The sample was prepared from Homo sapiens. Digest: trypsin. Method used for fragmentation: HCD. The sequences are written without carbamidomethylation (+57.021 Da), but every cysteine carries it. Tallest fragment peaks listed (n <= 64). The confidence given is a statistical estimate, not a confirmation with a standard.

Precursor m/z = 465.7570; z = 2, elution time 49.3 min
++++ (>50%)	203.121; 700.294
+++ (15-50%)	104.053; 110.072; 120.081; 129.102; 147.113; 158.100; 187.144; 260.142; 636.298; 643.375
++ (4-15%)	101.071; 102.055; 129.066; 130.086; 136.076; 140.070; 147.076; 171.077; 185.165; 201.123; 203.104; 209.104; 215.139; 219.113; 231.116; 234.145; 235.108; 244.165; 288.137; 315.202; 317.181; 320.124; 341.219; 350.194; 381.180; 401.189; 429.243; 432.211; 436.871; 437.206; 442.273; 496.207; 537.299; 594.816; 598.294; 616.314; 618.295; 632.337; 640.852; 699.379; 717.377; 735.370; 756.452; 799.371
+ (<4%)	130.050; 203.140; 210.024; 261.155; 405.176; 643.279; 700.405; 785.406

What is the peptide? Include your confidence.
(carb)-MLTINPAK
Estimated probability: 0.90

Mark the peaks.
imm(M) 104.053
y1-18 129.102
y1-17 130.086
y1 147.113
y2-17 201.123
a2 260.142
b2 288.137
y3 315.202
y4 429.243
b5-18 598.294
b5 616.314
y6 643.375
y7 756.452

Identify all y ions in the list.
y1, y3, y4, y6 and y7.

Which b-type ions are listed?
b2 and b5.

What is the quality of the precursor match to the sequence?
Computed m/z 465.7575, giving -1.1 ppm error.

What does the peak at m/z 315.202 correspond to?
m/z 315.202 is assigned as y3, that is, the last 3 residues (PAK), charge 1+.